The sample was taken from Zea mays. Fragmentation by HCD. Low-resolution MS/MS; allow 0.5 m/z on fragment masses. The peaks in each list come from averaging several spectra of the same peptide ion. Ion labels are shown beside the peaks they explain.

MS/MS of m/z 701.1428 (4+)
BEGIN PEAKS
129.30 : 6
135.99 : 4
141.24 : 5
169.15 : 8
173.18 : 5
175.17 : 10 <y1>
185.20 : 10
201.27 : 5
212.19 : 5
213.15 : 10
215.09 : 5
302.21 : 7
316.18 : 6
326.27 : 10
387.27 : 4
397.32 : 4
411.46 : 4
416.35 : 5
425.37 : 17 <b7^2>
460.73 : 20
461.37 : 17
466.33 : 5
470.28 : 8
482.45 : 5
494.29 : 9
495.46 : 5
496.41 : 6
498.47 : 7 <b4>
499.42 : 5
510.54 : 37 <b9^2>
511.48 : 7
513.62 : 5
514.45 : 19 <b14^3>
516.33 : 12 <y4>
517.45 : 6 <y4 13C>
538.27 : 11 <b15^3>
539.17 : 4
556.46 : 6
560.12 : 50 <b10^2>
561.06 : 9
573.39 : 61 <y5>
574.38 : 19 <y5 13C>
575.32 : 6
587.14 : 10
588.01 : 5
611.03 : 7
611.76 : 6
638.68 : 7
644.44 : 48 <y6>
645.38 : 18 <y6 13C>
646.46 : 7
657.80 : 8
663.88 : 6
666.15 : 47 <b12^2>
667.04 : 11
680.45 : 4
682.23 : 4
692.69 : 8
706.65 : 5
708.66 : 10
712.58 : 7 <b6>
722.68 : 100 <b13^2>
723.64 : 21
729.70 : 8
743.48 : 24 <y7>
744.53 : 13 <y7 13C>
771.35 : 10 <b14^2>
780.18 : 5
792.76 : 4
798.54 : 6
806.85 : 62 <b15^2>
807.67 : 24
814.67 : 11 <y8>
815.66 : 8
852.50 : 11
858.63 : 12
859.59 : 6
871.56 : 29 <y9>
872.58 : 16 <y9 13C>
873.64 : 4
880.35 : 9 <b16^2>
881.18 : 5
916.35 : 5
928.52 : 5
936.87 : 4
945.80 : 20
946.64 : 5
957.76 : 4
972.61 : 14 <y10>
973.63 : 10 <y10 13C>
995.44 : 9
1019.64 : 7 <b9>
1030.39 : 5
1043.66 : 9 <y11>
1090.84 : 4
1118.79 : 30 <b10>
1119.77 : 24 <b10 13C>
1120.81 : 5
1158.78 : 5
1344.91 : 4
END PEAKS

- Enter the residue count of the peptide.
  Length: 27 residues.

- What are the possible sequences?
  RIIDITHAVVPDLPAFATGAVAGPMLR
Confidence: confident, 99%

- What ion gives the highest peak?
  Peak at m/z 722.68, assigned b13^2: the first 13 residues (RIIDITHAVVPDL), charge 2+.

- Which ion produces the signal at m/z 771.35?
  Identity of m/z 771.35: b14^2 - the first 14 residues (RIIDITHAVVPDLP), charge 2+.

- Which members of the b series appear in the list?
  b4, b6, b7, b9, b10, b12, b13, b14, b15 and b16.

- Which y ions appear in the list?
  y1, y4, y5, y6, y7, y8, y9, y10 and y11.